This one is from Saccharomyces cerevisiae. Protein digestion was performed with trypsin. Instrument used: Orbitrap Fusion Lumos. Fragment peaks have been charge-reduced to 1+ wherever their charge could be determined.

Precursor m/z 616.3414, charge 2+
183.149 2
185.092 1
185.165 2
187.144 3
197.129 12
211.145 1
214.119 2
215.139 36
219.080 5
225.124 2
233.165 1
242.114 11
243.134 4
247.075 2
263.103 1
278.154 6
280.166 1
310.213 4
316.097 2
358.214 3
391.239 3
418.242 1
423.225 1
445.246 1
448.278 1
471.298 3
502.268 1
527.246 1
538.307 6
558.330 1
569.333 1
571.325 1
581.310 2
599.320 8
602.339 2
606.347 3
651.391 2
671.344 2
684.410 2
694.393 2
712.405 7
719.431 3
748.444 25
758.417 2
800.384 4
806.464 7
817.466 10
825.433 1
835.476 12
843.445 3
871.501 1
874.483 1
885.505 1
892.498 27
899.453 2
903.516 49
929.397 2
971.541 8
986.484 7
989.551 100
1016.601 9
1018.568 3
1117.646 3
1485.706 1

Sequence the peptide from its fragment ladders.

The 2+ precursor ion, m/z 616.3414, has neutral mass 1230.668 Da.

The y ions, taken from the C-terminus, build up from water plus a proton (19.018):
y2 278.154: +259.136 = tentatively K + M, order unknown
y3 391.239: +113.085 = L/I
y4 538.307: +147.068 = F
y5 651.391: +113.084 = L/I
y6 748.444: +97.053 = P
y7 835.476: +87.032 = S
y8 892.498: +57.022 = G
y9 989.551: +97.053 = P
End of the y ladder to MH+: 242.12 = tentatively E + L/I, or K + N, order unknown

From these steps alone: [242.12 Da]PGSPLFL[259.136 Da]. L stands for leucine or isoleucine, which have the same mass.

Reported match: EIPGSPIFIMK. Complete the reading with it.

EI accounts for the 242.12 gap (calc. 242.127).
MK accounts for the 259.136 gap (calc. 259.135).
Calculated mass 1230.668 Da; observed 1230.668 Da.

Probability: 99%
Ions assigned: y9 at 989.551, a2 at 215.139, y8 at 892.498, y6 at 748.444, y7 at 835.476, internal-PGS at 242.114, y7-H2O at 817.466, y9-H2O at 971.541, internal-PGSPIF at 599.320, y2 at 278.154, y4 at 538.307, b2 at 243.134, internal-PIFI at 471.298, internal-PIF at 358.214, y3 at 391.239, b2-H2O at 225.124, y5 at 651.391, internal-PIFIM at 602.339, internal-IP-CO at 183.149, internal-IP at 211.145, y8-H2O at 874.483, y7^2 at 418.242, internal-SP at 185.092, internal-SPIF at 445.246